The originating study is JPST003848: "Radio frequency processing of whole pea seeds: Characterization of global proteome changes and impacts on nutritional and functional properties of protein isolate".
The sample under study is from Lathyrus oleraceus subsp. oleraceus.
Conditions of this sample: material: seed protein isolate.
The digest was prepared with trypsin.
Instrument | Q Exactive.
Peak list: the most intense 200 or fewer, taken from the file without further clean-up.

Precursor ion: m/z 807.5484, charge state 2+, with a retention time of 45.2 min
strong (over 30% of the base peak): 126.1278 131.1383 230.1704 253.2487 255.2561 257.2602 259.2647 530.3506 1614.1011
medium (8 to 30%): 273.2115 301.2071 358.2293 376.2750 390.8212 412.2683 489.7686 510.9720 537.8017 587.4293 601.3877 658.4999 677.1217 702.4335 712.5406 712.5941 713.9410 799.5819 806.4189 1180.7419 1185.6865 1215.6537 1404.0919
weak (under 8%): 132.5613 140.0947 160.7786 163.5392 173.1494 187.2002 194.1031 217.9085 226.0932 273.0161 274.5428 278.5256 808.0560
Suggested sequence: (+229.16)-K(+229.16)VLITAPGK(+229.16)
Certainty: 90%
Alternatives: none in contention
Formula: C67[13C]12H139N14[15N]3O17
Calculated mass: 1613.0848 Da
Mass error: -1.6 ppm
Residues the ladder does not order: V2-L3, P7-G8
Peak labels: intact tag at 230.1704, reporter ion at 126.1278, y3 at 530.3506, prec at 1614.1011, reporter ion at 131.1383, b1 at 587.4293, b3 at 799.5819, y5 at 702.4335, a2 at 658.4999, y4 at 601.3877, y1 at 376.2750